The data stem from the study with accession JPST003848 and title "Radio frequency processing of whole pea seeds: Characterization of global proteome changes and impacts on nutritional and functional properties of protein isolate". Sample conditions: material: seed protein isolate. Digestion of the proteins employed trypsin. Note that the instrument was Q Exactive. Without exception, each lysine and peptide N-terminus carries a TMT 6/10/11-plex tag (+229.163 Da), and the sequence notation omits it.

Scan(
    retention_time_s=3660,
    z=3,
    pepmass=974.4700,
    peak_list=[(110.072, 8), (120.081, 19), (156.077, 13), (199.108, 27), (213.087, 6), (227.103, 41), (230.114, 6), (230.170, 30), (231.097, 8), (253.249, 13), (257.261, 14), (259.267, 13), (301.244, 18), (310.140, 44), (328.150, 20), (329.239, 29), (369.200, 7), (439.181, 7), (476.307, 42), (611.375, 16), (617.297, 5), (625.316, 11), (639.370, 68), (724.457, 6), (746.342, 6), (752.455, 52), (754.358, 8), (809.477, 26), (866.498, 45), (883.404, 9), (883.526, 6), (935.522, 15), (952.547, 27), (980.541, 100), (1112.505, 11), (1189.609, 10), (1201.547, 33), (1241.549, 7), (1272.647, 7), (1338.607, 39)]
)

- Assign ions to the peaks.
  * 980.541 = b7
* 639.370 = b3
* 752.455 = b4
* 866.498 = b6
* 310.140 = int(PET-H2O)
* 476.307 = b2
* 227.103 = int(PE)
* 1338.607 = y11
* 230.170 = whole tag
* 329.239 = b1
* 199.108 = int(PE-CO)
* 952.547 = a7
* 809.477 = b5
* 328.150 = int(PET)
* 120.081 = imm F
* 301.244 = a1
* 611.375 = a3
* 156.077 = y1
* 625.316 = y5
* 1112.505 = y9
* 1189.609 = b9-NH3
* 883.404 = y7
* 110.072 = imm H
* 754.358 = y6
* 231.097 = int(ET)
* 369.200 = y3
* 1241.549 = y10
* 230.114 = int(TQ)
* 724.457 = a4
* 213.087 = int(ET-H2O)

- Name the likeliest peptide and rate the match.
  VFYLGGNPETEFPETQEEQQGRH, probability 99%

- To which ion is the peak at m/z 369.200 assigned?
  Peak m/z 369.200 -> y3: the last 3 residues (GRH), charge 1+.